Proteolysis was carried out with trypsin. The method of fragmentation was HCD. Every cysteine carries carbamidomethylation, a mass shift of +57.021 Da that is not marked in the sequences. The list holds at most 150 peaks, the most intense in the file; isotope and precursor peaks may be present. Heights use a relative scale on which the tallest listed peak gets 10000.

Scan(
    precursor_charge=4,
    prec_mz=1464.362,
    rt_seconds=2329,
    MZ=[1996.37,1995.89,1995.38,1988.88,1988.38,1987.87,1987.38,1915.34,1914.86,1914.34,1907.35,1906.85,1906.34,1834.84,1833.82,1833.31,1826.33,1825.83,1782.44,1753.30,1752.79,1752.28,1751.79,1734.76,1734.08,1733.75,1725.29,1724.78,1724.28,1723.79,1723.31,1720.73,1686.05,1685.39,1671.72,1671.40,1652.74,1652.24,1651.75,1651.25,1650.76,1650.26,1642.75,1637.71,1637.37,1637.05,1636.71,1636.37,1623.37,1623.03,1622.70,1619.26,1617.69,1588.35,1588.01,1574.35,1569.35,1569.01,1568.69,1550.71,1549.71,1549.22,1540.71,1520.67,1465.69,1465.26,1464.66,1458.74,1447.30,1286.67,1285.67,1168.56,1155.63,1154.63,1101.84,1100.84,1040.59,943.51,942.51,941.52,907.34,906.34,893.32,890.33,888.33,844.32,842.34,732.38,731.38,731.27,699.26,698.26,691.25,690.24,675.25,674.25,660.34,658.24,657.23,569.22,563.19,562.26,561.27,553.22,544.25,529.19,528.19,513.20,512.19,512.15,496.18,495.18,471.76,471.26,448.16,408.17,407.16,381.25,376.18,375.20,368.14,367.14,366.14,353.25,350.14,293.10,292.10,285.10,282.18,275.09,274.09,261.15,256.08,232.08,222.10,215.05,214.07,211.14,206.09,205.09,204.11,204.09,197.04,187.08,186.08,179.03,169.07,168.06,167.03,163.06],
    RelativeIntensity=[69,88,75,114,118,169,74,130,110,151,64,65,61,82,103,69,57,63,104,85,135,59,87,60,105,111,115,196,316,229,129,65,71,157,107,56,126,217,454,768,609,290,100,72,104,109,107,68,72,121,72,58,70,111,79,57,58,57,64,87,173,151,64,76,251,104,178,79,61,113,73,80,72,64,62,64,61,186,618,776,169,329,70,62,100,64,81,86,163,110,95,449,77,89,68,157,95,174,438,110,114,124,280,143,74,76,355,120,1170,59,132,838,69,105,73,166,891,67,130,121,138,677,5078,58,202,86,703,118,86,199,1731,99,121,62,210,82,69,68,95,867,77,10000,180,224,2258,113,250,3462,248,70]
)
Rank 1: none found
Observed mass: 5853.419 Da